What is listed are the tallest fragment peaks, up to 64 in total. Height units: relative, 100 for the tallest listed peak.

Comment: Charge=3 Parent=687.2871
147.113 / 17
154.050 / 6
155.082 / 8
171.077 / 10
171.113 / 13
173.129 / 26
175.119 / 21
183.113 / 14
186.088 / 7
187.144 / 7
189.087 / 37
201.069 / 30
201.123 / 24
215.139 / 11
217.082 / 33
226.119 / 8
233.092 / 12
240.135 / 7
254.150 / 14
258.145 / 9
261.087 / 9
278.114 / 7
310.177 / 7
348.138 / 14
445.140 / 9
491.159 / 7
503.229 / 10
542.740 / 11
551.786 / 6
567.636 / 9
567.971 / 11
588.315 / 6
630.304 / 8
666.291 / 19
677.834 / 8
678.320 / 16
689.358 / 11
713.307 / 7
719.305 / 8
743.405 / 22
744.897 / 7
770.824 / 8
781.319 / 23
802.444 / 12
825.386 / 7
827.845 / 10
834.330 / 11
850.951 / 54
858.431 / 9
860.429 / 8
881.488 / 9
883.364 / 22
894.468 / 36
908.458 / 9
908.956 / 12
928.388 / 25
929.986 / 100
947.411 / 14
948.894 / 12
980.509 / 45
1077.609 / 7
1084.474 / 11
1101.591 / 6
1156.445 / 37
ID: YNQNDC(nem)IHLDC(nem)SQEK (99%)
Modifications: N-ethylmaleimide on C6 and N-ethylmaleimide on C11; Formula: C85H126N24O32S2; Precursor mass error: -0.8 ppm; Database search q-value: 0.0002; From protein: Protein virilizer (vir, Q9W1R5); Species: Drosophila melanogaster; Precursor neutral mass: 2058.839 Da; Residues the ladder does not order: C6-I7, C11-E14
Explained peaks:
147.113 / 17 "y1"
154.050 / 6 "unassigned"
155.082 / 8 "unassigned"
171.077 / 10 "unassigned"
171.113 / 13 "unassigned"
173.129 / 26 "unassigned"
175.119 / 21 "unassigned"
183.113 / 14 "unassigned"
186.088 / 7 "unassigned"
187.144 / 7 "unassigned"
189.087 / 37 "unassigned"
201.069 / 30 "unassigned"
201.123 / 24 "unassigned"
215.139 / 11 "unassigned"
217.082 / 33 "unassigned"
226.119 / 8 "unassigned"
233.092 / 12 "unassigned"
240.135 / 7 "unassigned"
254.150 / 14 "unassigned"
258.145 / 9 "y2-H2O"
261.087 / 9 "b2-NH3"
278.114 / 7 "b2"
310.177 / 7 "unassigned"
348.138 / 14 "unassigned"
445.140 / 9 "unassigned"
491.159 / 7 "unassigned"
503.229 / 10 "unassigned"
542.740 / 11 "y8 2+"
551.786 / 6 "unassigned"
567.636 / 9 "unassigned"
567.971 / 11 "unassigned"
588.315 / 6 "unassigned"
630.304 / 8 "unassigned"
666.291 / 19 "unassigned"
677.834 / 8 "unassigned"
678.320 / 16 "unassigned"
689.358 / 11 "unassigned"
713.307 / 7 "y10 2+"
719.305 / 8 "y5"
743.405 / 22 "unassigned"
744.897 / 7 "unassigned"
770.824 / 8 "y11 2+"
781.319 / 23 "unassigned"
802.444 / 12 "unassigned"
825.386 / 7 "unassigned"
827.845 / 10 "y12 2+"
834.330 / 11 "y6"
850.951 / 54 "unassigned"
858.431 / 9 "unassigned"
860.429 / 8 "unassigned"
881.488 / 9 "unassigned"
883.364 / 22 "y13-NH3 2+"
894.468 / 36 "unassigned"
908.458 / 9 "unassigned"
908.956 / 12 "unassigned"
928.388 / 25 "unassigned"
929.986 / 100 "unassigned"
947.411 / 14 "y7"
948.894 / 12 "y14 2+"
980.509 / 45 "unassigned"
1077.609 / 7 "unassigned"
1084.474 / 11 "y8"
1101.591 / 6 "unassigned"
1156.445 / 37 "unassigned"

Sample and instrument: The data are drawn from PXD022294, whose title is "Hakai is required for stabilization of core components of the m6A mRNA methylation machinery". Sample from Drosophila melanogaster. Recorded for this sample: strain: S2R+; material: cells; genotype: control knockdown (lacZ dsRNA). Proteins were subjected to digestion with trypsin. For these measurements the instrument was Q Exactive Plus and fragmentation was done by HCD.